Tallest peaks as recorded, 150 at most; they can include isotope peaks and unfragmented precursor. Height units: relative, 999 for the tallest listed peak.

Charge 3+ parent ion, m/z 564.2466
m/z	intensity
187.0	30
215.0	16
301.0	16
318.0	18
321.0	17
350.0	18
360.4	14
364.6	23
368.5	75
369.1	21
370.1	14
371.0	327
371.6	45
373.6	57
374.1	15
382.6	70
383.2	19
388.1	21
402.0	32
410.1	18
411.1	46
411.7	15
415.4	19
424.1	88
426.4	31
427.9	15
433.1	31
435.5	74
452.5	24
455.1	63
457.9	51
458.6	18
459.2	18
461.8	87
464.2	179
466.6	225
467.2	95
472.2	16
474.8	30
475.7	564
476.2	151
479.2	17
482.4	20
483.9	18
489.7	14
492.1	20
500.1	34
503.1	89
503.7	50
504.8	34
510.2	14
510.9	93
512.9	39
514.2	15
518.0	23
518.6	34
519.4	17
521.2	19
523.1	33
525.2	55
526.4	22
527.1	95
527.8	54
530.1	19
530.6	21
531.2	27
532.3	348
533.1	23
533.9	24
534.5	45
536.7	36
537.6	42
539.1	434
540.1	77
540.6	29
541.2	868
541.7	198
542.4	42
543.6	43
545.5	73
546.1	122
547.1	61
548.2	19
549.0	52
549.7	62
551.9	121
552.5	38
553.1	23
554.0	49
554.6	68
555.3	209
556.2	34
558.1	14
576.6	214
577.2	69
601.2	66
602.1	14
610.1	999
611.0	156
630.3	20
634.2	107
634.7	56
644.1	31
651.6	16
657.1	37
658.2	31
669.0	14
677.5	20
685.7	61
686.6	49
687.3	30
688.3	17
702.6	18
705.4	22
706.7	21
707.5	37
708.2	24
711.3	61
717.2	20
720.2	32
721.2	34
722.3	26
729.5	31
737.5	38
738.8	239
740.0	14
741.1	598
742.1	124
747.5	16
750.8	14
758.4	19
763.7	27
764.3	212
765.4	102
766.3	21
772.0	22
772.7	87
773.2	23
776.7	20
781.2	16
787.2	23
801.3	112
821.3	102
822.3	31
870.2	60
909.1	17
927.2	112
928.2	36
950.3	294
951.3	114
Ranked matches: {"TLRETYGEMADCCAK": "very high"}
Mods: none
Elemental formula: C68H111N19O25S3
Calculated monoisotopic mass: 1689.7161 Da
Backbone bonds with an ion: 10 of 14
Source protein: Albumin (ALB, P02768)
Location: 103-117
Protein's organism: Homo sapiens
Measured neutral mass: 1689.718 Da
Stretches of unproven order: T1-L2, R3-E4, C12-A14
Ions assigned: 424.1 -> y4+, 539.1 -> y5+, 610.1 -> y6+, 741.1 -> y7+, 371.0 -> y7++, 870.2 -> y8+, 927.2 -> y9+, 464.2 -> y9++, 546.1 -> y10++, 738.8 -> y13++, 500.1 -> b4+, 601.2 -> b5+, 764.3 -> b6+, 821.3 -> b7+, 950.3 -> b8+, 475.7 -> b8++, 541.2 -> b9++, 576.6 -> b10++, 634.2 -> b11++, 772.7 -> b14++, 466.6 -> b8-H2O++, 532.3 -> b9-H2O++, 187.0 -> a2+, 540.1 -> y5+ M+1, 602.1 -> b5+ M+1, 611.0 -> y6+ M+1, 742.1 -> y7+ M+1, 765.4 -> b6+ M+1, 822.3 -> b7+ M+1, 928.2 -> y9+ M+1, 951.3 -> b8+ M+1

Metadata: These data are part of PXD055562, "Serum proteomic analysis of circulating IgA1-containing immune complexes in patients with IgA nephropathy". The analysed material came from Homo sapiens. Digested with trypsin. The peptides were measured on LTQ Orbitrap Velos. The fragment scans are low resolution (about ±0.5 m/z).